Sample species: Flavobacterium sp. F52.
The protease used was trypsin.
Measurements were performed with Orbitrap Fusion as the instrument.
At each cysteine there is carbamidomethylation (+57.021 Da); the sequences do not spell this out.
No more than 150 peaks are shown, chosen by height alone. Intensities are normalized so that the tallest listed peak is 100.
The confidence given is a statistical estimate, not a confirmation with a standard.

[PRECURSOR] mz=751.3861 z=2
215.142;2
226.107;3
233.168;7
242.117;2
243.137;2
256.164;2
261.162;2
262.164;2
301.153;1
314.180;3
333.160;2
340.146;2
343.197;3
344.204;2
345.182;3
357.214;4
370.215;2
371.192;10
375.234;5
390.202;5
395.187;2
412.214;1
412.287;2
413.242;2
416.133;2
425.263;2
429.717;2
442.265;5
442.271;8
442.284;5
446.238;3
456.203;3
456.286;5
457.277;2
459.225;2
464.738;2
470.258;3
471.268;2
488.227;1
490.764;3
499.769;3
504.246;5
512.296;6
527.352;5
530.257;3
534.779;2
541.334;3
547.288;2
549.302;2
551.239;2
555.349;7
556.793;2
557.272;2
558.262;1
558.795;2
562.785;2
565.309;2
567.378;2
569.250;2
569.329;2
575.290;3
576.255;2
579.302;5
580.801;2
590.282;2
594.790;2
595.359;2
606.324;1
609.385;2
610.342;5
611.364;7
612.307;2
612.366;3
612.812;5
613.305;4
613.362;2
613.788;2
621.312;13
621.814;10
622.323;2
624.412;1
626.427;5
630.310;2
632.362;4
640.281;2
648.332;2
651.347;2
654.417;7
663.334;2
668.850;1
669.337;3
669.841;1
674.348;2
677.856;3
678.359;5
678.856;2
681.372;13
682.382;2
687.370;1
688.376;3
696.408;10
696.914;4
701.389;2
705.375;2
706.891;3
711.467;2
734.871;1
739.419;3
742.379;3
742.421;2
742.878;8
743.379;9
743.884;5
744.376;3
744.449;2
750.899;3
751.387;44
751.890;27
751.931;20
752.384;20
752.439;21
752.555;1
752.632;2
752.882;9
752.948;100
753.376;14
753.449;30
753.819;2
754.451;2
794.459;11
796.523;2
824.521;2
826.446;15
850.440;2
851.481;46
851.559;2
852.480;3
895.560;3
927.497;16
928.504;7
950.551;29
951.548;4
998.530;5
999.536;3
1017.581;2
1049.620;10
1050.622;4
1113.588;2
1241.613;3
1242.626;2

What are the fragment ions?
y3 +SLR 375.234 | y4 +H 512.296 | y5 +V 611.364 | y6 +Q 739.419 | y6^2+ 370.215 | y7 +S 826.446 | y8 +T 927.497 | y9 +A 998.530 | y9^2+ 499.769 | y10^2+ +N 556.793 | y11 +E 1241.613 | y11^2+ 621.312 | y12^2+ +L 677.856 | b2 +FL 261.162 | b3 +E 390.202 | b4 +N 504.246 | b5 +A 575.290 | y9-18^2+ 490.764 | y11-18^2+ 612.307 | y11-17^2+ 612.812 | y12-18^2+ 668.850 | y12-17^2+ 669.337 | b5-18 557.272 | b5-17 558.262 | a2 233.168 | a5 547.288 | p-18^2+ 742.379 | p-17^2+ 742.878 | p^2+ 751.387 | y5 M+1 612.366 | y11^2+ M+1 621.814 | y12-17^2+ M+1 669.841 | y12^2+ M+1 678.359 | y12^2+ M+2 678.856 | p-17^2+ M+1 743.379 | p-17^2+ M+2 743.884 | p^2+ M+1 751.890 | y8 M+1 928.504 | y9 M+1 999.536 | y11 M+1 1242.626

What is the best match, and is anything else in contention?
FLENATSQVHSLR (prob. 0.99)

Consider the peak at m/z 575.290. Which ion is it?
Peak m/z 575.290 -> b5: the first 5 residues (FLENA), charge 1+.

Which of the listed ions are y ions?
y3, y4, y5, y6, y7, y8, y9, y10, y11 and y12.